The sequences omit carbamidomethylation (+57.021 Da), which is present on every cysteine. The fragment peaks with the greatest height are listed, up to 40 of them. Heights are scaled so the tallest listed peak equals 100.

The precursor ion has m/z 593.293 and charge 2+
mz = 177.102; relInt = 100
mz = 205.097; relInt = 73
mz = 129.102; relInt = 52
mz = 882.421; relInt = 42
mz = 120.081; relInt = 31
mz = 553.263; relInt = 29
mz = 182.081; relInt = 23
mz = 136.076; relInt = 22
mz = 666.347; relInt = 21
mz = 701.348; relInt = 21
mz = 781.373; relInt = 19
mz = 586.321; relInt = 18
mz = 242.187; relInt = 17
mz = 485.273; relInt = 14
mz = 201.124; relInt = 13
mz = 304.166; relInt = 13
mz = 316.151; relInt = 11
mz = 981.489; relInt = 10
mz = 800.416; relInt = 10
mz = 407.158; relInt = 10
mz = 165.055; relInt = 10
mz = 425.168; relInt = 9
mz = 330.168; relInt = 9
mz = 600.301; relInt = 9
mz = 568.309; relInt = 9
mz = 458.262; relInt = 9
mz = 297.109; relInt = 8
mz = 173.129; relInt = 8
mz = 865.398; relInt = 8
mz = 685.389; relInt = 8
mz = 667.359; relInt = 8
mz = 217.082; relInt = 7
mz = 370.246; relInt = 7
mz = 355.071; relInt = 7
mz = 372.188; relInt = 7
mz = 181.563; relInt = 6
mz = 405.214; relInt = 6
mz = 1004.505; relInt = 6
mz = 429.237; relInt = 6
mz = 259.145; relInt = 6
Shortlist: {"GFVTDLKQDY": "very strong, 99%"}
Calculated monoisotopic mass: 1184.5714 Da; Share of listed intensity explained: 77%; Cleavages seen: 8 of 9; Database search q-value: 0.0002; Protein match: Plasma membrane calcium-transporting ATPase 4 (ATP2B4, P23634); Observed mass: 1184.571 Da; Residues whose order the peaks leave open: G1-F2
Assignments:
| m/z | ion |
|---|---|
| 177.102 | a2 |
| 205.097 | b2 |
| 882.421 | y7 |
| 120.081 | immonium F |
| 553.263 | y4 |
| 182.081 | y1 |
| 136.076 | immonium Y |
| 666.347 | y5 |
| 781.373 | y6 |
| 242.187 | int LK |
| 485.273 | int DLKQ |
| 201.124 | int VT |
| 304.166 | b3 |
| 316.151 | int VTD |
| 981.489 | y8 |
| 407.158 | y3-H2O |
| 425.168 | y3 |
| 330.168 | int TDL |
| 458.262 | int TDLK |
| 297.109 | y2 |
| 173.129 | int VT-CO |
| 865.398 | y7-NH3 |
| 217.082 | int TD |
| 370.246 | int LKQ |
| 372.188 | int KQD |
| 405.214 | b4 |
| 1004.505 | b9 |
| 429.237 | int VTDL |

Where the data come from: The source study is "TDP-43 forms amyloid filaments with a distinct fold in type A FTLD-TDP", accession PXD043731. The sample was prepared from Homo sapiens. The digesting enzyme was chymotrypsin. Mass spectrometer: Orbitrap Eclipse. Fragmentation method: HCD.